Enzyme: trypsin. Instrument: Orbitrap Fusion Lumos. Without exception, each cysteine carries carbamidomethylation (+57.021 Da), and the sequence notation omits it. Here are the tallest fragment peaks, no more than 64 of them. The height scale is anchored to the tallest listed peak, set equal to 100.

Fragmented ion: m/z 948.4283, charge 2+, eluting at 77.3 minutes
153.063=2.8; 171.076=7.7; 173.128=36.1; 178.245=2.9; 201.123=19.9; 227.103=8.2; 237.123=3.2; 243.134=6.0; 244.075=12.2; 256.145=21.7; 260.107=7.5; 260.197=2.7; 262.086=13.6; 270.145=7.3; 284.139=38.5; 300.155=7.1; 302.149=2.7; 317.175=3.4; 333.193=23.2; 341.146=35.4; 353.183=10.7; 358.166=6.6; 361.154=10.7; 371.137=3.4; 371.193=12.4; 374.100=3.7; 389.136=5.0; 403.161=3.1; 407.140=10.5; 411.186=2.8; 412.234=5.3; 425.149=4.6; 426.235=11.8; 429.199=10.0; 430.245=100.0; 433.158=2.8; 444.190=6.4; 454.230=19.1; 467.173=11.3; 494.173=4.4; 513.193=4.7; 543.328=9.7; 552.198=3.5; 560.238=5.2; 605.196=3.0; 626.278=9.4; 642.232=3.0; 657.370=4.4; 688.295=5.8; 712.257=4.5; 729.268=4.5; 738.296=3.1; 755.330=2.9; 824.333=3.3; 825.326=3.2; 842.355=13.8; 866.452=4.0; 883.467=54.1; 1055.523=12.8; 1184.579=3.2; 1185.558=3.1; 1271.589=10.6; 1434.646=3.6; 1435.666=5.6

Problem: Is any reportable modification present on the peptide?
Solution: No modifications to list.

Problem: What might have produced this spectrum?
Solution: SICTYSEGDPENIPWK 99%

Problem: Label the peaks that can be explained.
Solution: 173.13: a2; 201.12: b2; 227.10: internal PE; 244.08: internal CT-18; 256.15: internal PW-28; 262.09: internal CT; 284.14: internal PW; 333.19: y2; 341.15: internal PEN; 361.15: b3; 407.14: internal CTY-18; 412.23: y3-18; 425.15: internal CTY; 430.25: y3; 444.19: b4-18; 454.23: internal PENI; 543.33: y4; 657.37: y5; 883.47: y7; 1055.52: y9; 1271.59: y11; 1434.65: y12

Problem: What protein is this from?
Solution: Glyceraldehyde-3-phosphate dehydrogenase (g.32510, A0A1B6ENF3, Cuerna arida), residues 128 to 143.

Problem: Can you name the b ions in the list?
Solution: b2 and b3.